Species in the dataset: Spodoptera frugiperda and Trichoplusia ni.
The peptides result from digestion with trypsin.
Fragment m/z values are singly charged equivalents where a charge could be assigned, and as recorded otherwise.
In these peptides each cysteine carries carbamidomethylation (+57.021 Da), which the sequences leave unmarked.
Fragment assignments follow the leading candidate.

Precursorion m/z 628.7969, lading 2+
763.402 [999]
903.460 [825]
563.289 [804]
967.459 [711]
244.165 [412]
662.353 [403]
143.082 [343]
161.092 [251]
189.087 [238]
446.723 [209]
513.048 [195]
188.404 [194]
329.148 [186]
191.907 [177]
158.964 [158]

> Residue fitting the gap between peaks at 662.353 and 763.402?
With a residue mass of 101.048, threonine (T) matches the gap of 101.049.

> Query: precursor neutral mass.
1255.579 Da, i.e. (m/z − 1.00728) × 2.

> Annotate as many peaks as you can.
y7+ (763.402); y9-CH4SO+ (903.460); y5+ (563.289); y9+ (967.459); y2+ (244.165); y6+ (662.353); a2+ (161.092); b2+ (189.087); b4-H2O+ (329.148)

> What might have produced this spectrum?
TSTGM[Oxidation]TVATM[Oxidation]PK, 99%

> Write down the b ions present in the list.
b2.